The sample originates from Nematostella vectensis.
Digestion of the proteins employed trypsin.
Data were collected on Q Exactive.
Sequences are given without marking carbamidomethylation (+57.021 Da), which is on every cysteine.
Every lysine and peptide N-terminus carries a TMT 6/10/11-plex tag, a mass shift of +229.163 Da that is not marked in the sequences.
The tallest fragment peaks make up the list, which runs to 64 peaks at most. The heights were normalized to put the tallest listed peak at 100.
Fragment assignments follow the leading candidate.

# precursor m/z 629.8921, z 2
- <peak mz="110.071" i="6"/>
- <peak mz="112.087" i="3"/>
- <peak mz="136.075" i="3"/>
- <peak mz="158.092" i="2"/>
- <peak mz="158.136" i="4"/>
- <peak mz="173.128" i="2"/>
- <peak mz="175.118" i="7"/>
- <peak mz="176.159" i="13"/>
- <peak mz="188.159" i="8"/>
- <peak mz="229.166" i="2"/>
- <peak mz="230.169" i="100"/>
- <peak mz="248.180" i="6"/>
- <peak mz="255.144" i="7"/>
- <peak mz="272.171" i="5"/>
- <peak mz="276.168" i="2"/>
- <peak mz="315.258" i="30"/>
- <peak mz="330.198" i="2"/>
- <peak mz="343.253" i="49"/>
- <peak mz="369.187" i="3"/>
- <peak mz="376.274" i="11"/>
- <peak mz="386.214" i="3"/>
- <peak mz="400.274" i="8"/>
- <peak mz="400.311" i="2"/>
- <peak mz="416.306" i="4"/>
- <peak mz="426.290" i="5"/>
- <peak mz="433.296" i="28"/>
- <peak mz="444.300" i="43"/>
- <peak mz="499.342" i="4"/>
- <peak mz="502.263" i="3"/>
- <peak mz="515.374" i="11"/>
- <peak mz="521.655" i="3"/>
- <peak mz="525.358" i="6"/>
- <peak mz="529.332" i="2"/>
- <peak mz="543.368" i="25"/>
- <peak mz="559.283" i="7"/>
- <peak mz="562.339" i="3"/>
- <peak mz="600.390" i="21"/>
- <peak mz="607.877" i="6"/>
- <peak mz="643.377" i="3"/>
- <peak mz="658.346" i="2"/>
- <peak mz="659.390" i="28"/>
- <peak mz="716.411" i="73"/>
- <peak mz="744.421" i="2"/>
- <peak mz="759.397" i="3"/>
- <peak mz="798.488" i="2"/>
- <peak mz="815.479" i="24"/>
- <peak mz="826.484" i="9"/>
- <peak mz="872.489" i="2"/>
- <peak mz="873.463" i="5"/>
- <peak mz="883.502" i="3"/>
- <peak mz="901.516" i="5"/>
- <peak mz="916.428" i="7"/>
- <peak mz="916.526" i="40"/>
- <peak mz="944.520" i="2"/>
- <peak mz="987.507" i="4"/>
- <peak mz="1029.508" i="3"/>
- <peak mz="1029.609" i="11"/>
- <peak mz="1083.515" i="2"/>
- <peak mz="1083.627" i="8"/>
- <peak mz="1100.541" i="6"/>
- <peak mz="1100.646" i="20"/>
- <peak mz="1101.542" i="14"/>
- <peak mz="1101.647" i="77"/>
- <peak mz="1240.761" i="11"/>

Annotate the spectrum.
ion	m/z
y1	376.274
y2	433.296
y3	562.339
y4	659.390
y4++	330.198
y5	716.411
y6	815.479
y7	916.526
b1	343.253
b2	444.300
b3	543.368
b4	600.390
b6	826.484
b7	883.502
b2-H2O	426.290
b3-H2O	525.358
a1	315.258
a2	416.306
a3	515.374
a6	798.488
cleaved tag	230.169

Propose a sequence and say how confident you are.
LTVGPEGK 99%